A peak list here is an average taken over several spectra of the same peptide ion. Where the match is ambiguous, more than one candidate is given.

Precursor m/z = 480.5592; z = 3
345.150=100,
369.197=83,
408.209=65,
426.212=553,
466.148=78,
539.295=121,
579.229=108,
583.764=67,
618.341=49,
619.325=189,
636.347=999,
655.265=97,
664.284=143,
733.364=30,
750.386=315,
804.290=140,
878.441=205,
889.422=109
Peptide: IC(cam)AGC(cam)QNPIGHGR (99%)
Chemical formula: C57H94N22O18S2
Theoretical neutral mass: 1438.6558 Da
Share of listed intensity explained: 84%
Order taken from the database: I1-C2, G4-C5, H11-R13
Ions assigned: y6 at 636.35 | y4 at 426.21 | y7 at 750.39 | y8 at 878.44 | y6-NH3 at 619.33 | b7 at 804.29 | y5 at 539.30 | b3 at 345.15 | y12-NH3^2 at 655.27 | y3 at 369.20 | y11^2 at 583.76 | y7-NH3 at 733.36

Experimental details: The sample derives from Zea mays. Fragmented using CID.